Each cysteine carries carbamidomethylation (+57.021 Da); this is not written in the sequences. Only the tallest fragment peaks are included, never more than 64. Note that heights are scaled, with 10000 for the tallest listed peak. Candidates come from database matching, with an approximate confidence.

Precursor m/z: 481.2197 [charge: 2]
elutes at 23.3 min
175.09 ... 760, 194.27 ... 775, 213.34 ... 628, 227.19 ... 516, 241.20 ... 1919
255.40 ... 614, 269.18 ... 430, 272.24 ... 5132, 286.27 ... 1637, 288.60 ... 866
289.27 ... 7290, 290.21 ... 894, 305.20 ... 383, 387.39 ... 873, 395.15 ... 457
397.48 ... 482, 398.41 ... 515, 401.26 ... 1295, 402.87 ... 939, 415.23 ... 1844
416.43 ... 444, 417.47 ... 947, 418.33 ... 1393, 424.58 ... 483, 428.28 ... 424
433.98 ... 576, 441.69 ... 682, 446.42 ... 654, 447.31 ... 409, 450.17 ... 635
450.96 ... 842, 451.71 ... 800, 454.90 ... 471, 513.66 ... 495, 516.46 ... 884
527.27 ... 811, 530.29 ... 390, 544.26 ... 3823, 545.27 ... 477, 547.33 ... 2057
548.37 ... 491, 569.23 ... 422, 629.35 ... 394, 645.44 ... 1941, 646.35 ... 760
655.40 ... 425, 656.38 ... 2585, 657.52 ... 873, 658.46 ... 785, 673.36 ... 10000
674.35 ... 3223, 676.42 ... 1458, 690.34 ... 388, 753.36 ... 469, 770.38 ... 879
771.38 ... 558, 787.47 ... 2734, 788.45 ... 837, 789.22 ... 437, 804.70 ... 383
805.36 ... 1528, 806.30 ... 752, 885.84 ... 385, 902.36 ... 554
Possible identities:
* REEEENR (99%)
PTMs: none | Calculated monoisotopic mass: 960.4261 Da | Precursor error: -1.3 ppm | Bonds covered: 6 of 6 | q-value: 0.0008
Ions assigned:
175.09 → y1+
289.27 → y2+
418.33 → y3+
547.33 → y4+
676.42 → y5+
805.36 → y6+
286.27 → b2+
415.23 → b3+
544.26 → b4+
673.36 → b5+
787.47 → b6+
272.24 → y2-NH3+
401.26 → y3-NH3+
530.29 → y4-NH3+
269.18 → b2-NH3+
527.27 → b4-NH3+
655.40 → b5-H2O+
656.38 → b5-NH3+
770.38 → b6-NH3+
387.39 → a3+
545.27 → b4+ iso1
548.37 → y4+ iso1
657.52 → b5-NH3+ iso1
674.35 → b5+ iso1
771.38 → b6-NH3+ iso1
788.45 → b6+ iso1
806.30 → y6+ iso1

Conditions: The sample material stems from Mus musculus. Sample details: material: heart ventricle lysate; treatment: IgG isotype control antibody. Cleaved with trypsin. Fragment spectra were generated by CID and measured on LTQ Orbitrap Discovery. Fragments were measured at unit resolution, so match them within 0.5 m/z.